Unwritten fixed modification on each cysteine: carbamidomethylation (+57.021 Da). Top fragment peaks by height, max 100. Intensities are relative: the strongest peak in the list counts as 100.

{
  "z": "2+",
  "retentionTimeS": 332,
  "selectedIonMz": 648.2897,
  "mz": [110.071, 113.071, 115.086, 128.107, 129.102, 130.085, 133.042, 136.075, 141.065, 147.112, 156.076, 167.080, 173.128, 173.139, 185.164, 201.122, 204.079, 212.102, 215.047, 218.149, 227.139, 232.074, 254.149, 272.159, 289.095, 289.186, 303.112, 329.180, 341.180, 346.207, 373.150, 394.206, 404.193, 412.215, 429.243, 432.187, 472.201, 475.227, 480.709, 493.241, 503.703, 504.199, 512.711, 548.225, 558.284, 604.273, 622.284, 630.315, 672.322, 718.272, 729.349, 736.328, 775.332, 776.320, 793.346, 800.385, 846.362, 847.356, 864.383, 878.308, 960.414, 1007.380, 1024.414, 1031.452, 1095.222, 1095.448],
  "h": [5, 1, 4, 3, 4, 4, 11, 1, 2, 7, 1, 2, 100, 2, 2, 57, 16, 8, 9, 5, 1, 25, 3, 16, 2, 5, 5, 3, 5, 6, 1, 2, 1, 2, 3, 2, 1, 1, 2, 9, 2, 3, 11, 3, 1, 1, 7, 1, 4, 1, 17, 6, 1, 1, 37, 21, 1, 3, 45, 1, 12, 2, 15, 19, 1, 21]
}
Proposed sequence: SIACAGNEM[Oxidation]QAK
Conf.: firm, 99%
Close rivals: none in contention
Calculated monoisotopic mass: 1294.5646 Da
Mass error: +0.2 ppm
Source protein: Major vault protein alpha (mvpA, P34118)
Organism: Dictyostelium discoideum
Precursor neutral mass: 1294.565 Da
Labelled peaks: 147.112 y1; 218.149 y2; 346.207 y3; 493.241 y4; 622.284 y5; 736.328 y6; 793.346 y7; 864.383 y8; 1024.414 y9; 512.711 y9++; 1095.448 y10; 548.225 y10++; 201.122 b2; 272.159 b3; 432.187 b4; 129.102 y1-H2O; 130.085 y1-NH3; 329.180 y3-NH3; 429.243 y4-CH4SO; 558.284 y5-CH4SO; 604.273 y5-H2O; 729.349 y7-CH4SO; 775.332 y7-H2O; 776.320 y7-NH3; 800.385 y8-CH4SO; 847.356 y8-NH3; 960.414 y9-CH4SO; 1007.380 y9-NH3; 480.709 y9-CH4SO++; 503.703 y9-H2O++; 504.199 y9-NH3++; 1031.452 y10-CH4SO; 254.149 b3-H2O; 173.128 a2; 404.193 a4; 204.079 AC-CO internal; 232.074 AC internal; 289.095 CAG internal; 303.112 ACA internal; 133.042 C(cam) immonium

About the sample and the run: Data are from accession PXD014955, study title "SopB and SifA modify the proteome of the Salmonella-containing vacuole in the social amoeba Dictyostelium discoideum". The study covers Dictyostelium discoideum and Salmonella enterica subsp. enterica serovar Typhimurium str. 14028S. The sample: fraction: gel slice 2. The proteins were cleaved with trypsin. Tandem mass spectra were obtained on Q Exactive by means of HCD fragmentation.